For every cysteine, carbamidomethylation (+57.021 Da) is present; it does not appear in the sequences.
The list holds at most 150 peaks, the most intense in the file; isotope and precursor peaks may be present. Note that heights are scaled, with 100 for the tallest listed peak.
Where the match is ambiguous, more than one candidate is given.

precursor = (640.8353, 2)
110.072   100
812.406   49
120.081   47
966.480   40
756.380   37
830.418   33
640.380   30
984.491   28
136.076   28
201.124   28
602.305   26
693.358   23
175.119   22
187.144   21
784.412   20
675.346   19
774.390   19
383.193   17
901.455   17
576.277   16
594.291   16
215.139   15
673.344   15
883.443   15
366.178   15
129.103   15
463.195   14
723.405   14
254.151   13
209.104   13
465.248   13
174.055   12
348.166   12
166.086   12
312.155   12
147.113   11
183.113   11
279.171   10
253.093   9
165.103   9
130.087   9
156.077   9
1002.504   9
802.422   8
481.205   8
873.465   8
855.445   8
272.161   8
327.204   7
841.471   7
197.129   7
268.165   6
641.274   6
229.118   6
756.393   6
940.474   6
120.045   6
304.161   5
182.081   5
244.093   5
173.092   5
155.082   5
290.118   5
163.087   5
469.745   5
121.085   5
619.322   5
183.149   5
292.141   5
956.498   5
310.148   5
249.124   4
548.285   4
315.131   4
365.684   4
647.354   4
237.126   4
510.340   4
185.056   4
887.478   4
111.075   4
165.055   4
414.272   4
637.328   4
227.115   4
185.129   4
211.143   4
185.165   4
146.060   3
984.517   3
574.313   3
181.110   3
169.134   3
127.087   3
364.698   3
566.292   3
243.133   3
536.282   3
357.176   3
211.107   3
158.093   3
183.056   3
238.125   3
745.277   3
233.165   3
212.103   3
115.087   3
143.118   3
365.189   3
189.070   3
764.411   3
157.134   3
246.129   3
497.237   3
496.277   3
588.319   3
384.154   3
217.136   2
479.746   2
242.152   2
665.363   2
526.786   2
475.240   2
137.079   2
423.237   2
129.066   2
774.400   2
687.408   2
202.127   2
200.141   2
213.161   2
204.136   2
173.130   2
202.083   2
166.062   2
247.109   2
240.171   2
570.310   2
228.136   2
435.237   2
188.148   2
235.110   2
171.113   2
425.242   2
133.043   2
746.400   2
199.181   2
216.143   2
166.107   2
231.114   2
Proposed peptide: EVHDLVHATLF - 99%
Mods: none; Calculated monoisotopic mass: 1279.6561 Da; Backbone bonds with an ion: 9 of 10; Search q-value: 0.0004; Peptide ends: one end was not made by the enzyme
Assignments:
- imm(H), 110.072
- imm(H) 13C, 111.075
- imm(F), 120.081
- imm(F) 13C, 121.085
- AT-H2O internal, 155.082
- y1, 166.086
- AT internal, 173.092
- HA-CO internal, 181.110
- LV-CO internal, 185.165
- TL-CO internal, 187.144
- TL-CO internal 13C, 188.148
- TL-H2O internal, 197.129
- a2, 201.124
- a2 13C, 202.127
- HA internal, 209.104
- b2-H2O, 211.107
- LV internal, 213.161
- TL internal, 215.139
- TL internal 13C, 216.143
- b2, 229.118
- HD internal, 253.093
- y2, 279.171
- b3-H2O, 348.166
- b3, 366.178
- HATL internal, 423.237
- b4-H2O, 463.195
- VHDL internal, 465.248
- b4, 481.205
- y9++, 526.786
- a5, 566.292
- y5-H2O, 570.310
- b5-H2O, 576.277
- y5, 588.319
- b5, 594.291
- a6, 665.363
- b6-H2O, 675.346
- b6, 693.358
- a7, 802.422
- b7-H2O, 812.406
- b7, 830.418
- a8, 873.465
- b8-H2O, 883.443
- b8, 901.455
- b9-H2O, 984.491
- b9, 1002.504

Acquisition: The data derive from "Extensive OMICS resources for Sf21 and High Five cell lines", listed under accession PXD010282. Species in the dataset: Spodoptera frugiperda and Trichoplusia ni. Recorded for this sample: strain: Sf21; material: cells; extract: tryptic peptides, high pH reversed-phase prefractionated; method: MaxQuant Andromeda peak list, HCD FTMS. Cleavage enzyme: trypsin. These are deconvoluted peaks, so an ion of higher charge, the precursor included, can appear at its 1+ m/z.